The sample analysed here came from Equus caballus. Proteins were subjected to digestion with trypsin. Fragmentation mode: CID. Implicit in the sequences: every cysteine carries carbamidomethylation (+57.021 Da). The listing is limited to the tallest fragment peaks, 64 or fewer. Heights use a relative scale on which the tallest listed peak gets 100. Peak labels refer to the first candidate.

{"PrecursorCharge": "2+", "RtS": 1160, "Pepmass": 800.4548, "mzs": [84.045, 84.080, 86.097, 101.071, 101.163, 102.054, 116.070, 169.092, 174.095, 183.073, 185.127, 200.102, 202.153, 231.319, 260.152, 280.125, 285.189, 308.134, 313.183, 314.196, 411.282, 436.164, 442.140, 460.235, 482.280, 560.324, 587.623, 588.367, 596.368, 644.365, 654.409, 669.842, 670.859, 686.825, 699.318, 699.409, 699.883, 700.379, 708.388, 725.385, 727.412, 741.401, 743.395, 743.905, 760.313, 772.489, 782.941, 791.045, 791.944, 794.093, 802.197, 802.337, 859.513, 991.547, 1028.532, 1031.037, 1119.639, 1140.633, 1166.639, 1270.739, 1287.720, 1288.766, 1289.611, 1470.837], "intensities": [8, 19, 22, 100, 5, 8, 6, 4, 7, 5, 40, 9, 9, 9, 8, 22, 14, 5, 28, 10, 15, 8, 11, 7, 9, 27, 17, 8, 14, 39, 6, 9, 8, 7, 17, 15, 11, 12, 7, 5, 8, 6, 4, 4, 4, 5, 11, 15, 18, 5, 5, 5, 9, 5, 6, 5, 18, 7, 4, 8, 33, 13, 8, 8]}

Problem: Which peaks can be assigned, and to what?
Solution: {"101.071": "imm Q", "185.127": "b2", "644.365": "y12++", "1287.720": "y12", "313.183": "b3", "560.324": "y10++", "86.097": "imm L/I", "84.080": "imm K-NH3", "1119.639": "y10", "791.944": "p-NH3++", "285.189": "a3", "700.379": "y13-NH3++ isotope", "699.883": "y13-NH3++", "859.513": "y8", "588.367": "y5", "727.412": "b14++", "670.859": "b13++", "84.045": "imm E-H2O", "102.054": "imm E", "1140.633": "b11", "708.388": "y13++", "741.401": "b7", "772.489": "y7", "743.905": "y14++"}

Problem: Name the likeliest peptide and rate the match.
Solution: LAQPAPYSAIKEAIK (99%)

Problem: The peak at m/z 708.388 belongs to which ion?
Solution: For m/z 708.388, the assignment is y13++: the last 13 residues (QPAPYSAIKEAIK), charge 2+.